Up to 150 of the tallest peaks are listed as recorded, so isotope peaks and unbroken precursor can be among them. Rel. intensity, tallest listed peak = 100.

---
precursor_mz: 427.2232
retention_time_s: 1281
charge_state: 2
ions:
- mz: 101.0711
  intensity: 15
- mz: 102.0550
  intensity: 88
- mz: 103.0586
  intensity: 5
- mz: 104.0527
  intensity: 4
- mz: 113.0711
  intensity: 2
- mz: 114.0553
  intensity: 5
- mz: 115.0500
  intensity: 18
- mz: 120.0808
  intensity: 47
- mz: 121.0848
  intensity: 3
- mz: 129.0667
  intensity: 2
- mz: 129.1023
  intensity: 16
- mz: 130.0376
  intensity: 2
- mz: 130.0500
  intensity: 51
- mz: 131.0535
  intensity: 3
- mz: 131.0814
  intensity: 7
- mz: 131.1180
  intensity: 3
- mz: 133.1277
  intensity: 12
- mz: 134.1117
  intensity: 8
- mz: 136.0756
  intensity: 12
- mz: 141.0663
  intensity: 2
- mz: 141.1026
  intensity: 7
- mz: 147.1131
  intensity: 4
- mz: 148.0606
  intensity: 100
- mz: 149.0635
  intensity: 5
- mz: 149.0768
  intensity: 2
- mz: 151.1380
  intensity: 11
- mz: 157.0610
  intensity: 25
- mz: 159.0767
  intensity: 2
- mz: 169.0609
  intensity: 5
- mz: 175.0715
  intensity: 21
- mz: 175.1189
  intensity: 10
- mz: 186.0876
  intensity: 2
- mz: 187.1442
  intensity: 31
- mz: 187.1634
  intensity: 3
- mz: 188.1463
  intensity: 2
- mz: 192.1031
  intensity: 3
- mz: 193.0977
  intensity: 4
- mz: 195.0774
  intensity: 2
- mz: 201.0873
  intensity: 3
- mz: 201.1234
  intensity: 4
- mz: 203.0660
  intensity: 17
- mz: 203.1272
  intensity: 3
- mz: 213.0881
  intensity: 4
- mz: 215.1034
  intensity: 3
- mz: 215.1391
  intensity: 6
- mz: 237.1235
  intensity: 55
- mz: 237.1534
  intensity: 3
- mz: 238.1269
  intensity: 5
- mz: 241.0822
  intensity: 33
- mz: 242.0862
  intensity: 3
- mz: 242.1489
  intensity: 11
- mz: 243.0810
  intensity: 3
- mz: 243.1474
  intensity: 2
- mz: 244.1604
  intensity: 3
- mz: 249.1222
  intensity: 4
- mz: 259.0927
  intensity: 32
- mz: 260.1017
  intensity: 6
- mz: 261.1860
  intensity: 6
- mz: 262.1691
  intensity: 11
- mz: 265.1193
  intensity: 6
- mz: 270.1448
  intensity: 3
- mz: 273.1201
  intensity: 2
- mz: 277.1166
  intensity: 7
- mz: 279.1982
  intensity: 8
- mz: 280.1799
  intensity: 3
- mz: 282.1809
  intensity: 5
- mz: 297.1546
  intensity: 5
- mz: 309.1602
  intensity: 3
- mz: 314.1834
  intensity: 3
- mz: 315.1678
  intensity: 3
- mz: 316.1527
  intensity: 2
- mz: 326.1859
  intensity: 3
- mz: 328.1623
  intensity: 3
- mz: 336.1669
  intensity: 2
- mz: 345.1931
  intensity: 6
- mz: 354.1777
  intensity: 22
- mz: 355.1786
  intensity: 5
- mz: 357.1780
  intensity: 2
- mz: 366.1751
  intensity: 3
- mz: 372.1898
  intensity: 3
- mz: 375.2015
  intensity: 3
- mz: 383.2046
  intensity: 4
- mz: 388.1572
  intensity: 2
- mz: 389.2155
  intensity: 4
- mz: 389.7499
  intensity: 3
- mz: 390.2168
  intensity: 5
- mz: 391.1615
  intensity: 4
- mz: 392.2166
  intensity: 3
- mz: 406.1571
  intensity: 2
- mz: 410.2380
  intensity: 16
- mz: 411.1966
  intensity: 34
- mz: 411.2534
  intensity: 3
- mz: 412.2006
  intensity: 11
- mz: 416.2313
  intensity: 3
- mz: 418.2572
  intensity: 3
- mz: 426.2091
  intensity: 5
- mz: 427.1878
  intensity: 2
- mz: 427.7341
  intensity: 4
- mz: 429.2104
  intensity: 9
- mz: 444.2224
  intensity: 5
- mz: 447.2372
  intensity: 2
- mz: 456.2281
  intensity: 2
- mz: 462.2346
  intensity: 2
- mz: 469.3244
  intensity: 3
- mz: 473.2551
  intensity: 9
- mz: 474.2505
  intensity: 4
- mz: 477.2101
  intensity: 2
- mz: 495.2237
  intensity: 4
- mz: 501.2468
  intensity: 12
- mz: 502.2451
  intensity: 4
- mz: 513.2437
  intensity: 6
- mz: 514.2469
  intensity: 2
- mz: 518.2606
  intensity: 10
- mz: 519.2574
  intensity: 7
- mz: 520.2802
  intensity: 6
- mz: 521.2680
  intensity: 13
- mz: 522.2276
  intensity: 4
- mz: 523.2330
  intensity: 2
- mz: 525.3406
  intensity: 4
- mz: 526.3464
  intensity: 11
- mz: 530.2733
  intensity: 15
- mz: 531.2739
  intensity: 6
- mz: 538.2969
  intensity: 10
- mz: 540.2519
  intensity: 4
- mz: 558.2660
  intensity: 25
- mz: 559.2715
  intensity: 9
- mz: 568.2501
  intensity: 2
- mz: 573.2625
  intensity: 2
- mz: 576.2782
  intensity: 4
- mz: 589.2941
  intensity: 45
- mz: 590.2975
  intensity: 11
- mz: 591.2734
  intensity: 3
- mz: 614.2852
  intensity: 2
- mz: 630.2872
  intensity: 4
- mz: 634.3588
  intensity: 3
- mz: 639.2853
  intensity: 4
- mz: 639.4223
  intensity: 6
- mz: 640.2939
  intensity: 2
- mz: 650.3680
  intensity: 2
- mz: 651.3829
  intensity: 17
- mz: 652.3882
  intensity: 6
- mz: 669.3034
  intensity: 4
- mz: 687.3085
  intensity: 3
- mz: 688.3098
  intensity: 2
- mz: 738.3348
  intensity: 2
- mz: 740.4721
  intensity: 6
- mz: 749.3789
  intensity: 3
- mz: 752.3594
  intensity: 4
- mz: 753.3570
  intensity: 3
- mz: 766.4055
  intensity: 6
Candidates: {"SDLQMQK[Label:2H(4)]": "90%"}
Calculated mass: 852.4313 Da
Precursor mass error: +0.6 ppm
Intensity explained: 15%
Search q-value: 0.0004
Source protein: Probable rRNA-processing protein EBP2 (EBNA1BP2, Q99848)
Position in protein: 143-149
Peak annotations:
mz,ion
151.1380,y1
279.1982,y2
410.2380,y3
538.2969,y4
651.3829,y5
766.4055,y6
203.0660,b2
316.1527,b3
133.1277,y1-H2O
134.1117,y1-NH3
261.1860,y2-H2O
262.1691,y2-NH3
521.2680,y4-NH3
634.3588,y5-NH3
749.3789,y6-NH3
375.2015,y6-NH3^2
175.0715,a2
101.0711,immonium Q
104.0527,immonium M
652.3882,y5 isotope

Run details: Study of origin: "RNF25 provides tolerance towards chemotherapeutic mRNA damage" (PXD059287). Sample source (organism): Homo sapiens. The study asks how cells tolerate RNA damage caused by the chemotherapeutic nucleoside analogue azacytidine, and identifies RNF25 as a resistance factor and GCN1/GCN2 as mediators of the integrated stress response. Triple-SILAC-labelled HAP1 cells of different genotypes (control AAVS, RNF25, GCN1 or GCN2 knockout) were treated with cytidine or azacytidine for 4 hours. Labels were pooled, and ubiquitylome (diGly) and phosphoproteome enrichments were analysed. Sample details: strain: HAP1; material: cells; dose: 5 µM; time: 4 hours; extract: diGly (ubiquitin remnant) peptide enrichment. Proteins were digested with trypsin. Fragment spectra were generated by HCD and measured on Q Exactive Plus.